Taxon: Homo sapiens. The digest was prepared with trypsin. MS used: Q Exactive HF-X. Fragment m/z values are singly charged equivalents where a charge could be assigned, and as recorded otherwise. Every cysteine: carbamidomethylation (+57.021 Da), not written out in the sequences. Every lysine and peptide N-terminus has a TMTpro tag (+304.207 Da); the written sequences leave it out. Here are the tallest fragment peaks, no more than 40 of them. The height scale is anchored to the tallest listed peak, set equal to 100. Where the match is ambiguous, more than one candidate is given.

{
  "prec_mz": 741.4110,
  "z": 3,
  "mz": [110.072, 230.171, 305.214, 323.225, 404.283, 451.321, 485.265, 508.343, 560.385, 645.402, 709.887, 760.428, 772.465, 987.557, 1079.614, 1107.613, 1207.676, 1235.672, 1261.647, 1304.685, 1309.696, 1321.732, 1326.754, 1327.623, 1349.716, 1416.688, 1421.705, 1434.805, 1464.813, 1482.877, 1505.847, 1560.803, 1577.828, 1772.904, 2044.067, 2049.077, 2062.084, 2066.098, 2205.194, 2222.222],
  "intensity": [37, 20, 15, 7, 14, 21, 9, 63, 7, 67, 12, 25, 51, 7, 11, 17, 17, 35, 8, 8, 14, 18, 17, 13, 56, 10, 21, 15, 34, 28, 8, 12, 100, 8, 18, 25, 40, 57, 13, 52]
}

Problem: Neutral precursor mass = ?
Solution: 2221.211 Da, which is the difference m/z − 1.00728 multiplied by 3.

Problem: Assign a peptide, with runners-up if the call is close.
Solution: VRPDYTAQNLDHGK (confidence 0.99)

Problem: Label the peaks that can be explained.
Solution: 110.072 imm H, 305.214 intact tag, 404.283 b1, 451.321 y1, 508.343 y2, 560.385 b2, 645.402 y3, 760.428 y4, 772.465 b4, 987.557 y6, 1079.614 a7, 1107.613 b7, 1207.676 a8, 1235.672 b8, 1349.716 b9, 1560.803 b11-17, 1577.828 b11, 2222.222 prec